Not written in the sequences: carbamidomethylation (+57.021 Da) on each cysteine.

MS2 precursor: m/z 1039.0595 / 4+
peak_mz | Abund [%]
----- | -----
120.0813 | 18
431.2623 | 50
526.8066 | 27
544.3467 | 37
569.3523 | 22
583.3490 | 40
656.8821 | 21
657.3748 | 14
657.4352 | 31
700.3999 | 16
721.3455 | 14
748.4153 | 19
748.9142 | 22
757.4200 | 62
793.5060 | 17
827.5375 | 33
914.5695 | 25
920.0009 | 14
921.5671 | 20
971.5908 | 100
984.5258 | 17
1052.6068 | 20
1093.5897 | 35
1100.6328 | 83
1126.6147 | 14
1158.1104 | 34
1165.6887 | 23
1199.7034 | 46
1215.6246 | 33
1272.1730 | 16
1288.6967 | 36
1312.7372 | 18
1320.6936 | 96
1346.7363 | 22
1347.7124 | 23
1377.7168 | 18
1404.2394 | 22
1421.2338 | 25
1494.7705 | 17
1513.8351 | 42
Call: VRKPVNVQMLFSNPLDEPVRDCVLM(ox)VEGSGLLLGNLK (confident, 99%)
Elemental formula: C182H306N50O54S3
Monoisotopic mass: 4152.1898 Da
Explained intensity: 91%
Backbone bonds with an ion: 20 of 36
Precursor neutral mass: 4152.209 Da
Peak identities: 971.5908 is y10; 1320.6936 is y24++; 1100.6328 is y11; 757.4200 is b13++; 431.2623 is y4; 1199.7034 is y12; 1513.8351 is b13; 583.3490 is b10++; 544.3467 is y5; 1288.6967 is y24-CH4SO++; 1093.5897 is y20++; 1158.1104 is y21++; 827.5375 is y8; 1215.6246 is y22++; 657.4352 is y6; 526.8066 is b9++; 914.5695 is y9; 1421.2338 is y26++; 1165.6887 is b10; 748.9142 is b13-NH3++; 1346.7363 is y13; 1404.2394 is b24++; 656.8821 is b11++; 1052.6068 is b9; 921.5671 is b8; 748.4153 is b13-H2O++; 120.0813 is F immonium; 1377.7168 is y25++; 984.5258 is b17++; 1494.7705 is y27++; 793.5060 is b7; 1272.1730 is y23++; 700.3999 is b12++; 920.0009 is b16++

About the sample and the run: The sample was obtained from Homo sapiens. The sample: material: stimulated saliva; extract: LysC and trypsin digest; method: nano-LC C18 reversed phase, Q Exactive HF, top12 DDA HCD. Proteins were proteolysed with trypsin. Fragmentation used: HCD.